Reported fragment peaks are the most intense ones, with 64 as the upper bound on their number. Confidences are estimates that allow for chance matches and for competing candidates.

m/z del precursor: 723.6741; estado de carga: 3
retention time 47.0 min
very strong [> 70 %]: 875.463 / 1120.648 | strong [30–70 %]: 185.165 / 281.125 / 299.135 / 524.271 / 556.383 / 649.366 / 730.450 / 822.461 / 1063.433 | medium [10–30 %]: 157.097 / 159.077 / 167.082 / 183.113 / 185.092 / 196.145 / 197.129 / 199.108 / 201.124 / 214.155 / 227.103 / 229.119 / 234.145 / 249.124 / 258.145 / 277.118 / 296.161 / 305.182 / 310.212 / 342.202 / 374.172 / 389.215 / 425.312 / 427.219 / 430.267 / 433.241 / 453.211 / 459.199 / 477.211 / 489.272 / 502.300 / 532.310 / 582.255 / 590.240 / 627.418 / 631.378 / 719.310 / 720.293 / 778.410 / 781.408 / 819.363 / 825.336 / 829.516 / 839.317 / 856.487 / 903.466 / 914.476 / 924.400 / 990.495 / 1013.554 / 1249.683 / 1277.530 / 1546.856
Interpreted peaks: 389.215: y3 +NQK, 502.300: y4 +L, 649.366: y5 +F, 778.410: y6 +E, 875.463: y7 +P, 990.495: y8 +D, 258.145: y2-NH3, 453.211: b4-H2O, 582.255: b5-H2O, 719.310: b6-H2O, 720.293: b6-NH3, 819.363: b7-NH3, 1063.433: b9-NH3, 1277.530: b11-NH3, 214.155: a2, 374.172: int. PEF
What it could be:
1) QINDEHVEDVDPEFLNQK (confidence 90%)
Mods: none
Calculated mass: 2168.0022 Da
Bonds covered: 6 of 17
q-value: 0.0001
Taxon: Schistosoma mansoni
Order taken from the database: Q1-V10, N16-K18
Probably co-isolated: LDPSNPPSLEPGHVVVVGAASK (3+), giving 229.119: b2, 234.145: y2, 305.182: y3, 433.241: y5, 532.310: y6, 631.378: y7, 730.450: y8, 829.516: y9, 1120.648: y12, 1546.856: y16

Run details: Sample source (organism): Schistosoma mansoni. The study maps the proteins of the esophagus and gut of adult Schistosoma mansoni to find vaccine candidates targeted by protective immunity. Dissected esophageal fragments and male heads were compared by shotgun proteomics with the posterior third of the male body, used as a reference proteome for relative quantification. Protease for the digest: trypsin.